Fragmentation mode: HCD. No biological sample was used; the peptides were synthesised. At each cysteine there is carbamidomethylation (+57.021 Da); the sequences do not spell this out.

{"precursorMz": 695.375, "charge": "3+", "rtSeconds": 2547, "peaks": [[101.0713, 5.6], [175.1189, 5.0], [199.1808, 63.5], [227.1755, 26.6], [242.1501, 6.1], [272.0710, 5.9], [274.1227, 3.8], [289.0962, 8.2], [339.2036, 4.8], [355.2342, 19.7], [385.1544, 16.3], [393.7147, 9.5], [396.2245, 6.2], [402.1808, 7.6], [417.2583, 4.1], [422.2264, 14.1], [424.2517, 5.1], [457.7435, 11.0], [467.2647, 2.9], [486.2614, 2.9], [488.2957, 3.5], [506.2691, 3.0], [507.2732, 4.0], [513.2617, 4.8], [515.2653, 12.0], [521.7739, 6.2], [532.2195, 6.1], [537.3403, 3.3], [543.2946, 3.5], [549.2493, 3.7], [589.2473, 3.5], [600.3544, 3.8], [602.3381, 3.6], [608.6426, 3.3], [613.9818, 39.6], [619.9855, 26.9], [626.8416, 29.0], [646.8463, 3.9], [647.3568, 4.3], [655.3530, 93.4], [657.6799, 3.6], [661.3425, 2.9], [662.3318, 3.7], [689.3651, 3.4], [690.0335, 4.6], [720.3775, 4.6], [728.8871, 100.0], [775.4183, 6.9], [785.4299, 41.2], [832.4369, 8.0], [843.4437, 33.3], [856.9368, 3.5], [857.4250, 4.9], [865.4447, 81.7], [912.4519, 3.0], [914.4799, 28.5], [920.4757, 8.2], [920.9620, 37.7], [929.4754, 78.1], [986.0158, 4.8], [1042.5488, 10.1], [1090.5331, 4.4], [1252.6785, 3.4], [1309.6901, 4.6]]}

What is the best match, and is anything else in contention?
LIQCLFGPLQAGPSNAGGKR
How sure: 99%
Alternatives: -

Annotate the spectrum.
175.1189 (y1); 417.2583 (y4); 488.2957 (y5); 602.3381 (y6); 689.3651 (y7); 393.7147 (y8^2); 843.4437 (y9); 422.2264 (y9^2); 914.4799 (y10); 457.7435 (y10^2); 1042.5488 (y11); 521.7739 (y11^2); 1252.6785 (y13); 626.8416 (y13^2); 1309.6901 (y14); 655.3530 (y14^2); 728.8871 (y15^2); 785.4299 (y16^2); 865.4447 (y17^2); 619.9855 (y18^3); 986.0158 (y19^2); 657.6799 (y19^3); 227.1755 (b2); 355.2342 (b3); 515.2653 (b4); 775.4183 (b6); 832.4369 (b7); 513.2617 (y11-NH3^2); 720.3775 (y15-NH3^2); 856.9368 (y17-NH3^2); 920.4757 (y18-H2O^2); 920.9620 (y18-NH3^2); 199.1808 (a2); 242.1501 (int IQ); 274.1227 (int CL); 289.0962 (int QC); 339.2036 (int PLQ); 396.2245 (int GPLQ); 402.1808 (int IQC); 467.2647 (int PLQAG); 549.2493 (int QCLF); 101.0713 (Imm-Q)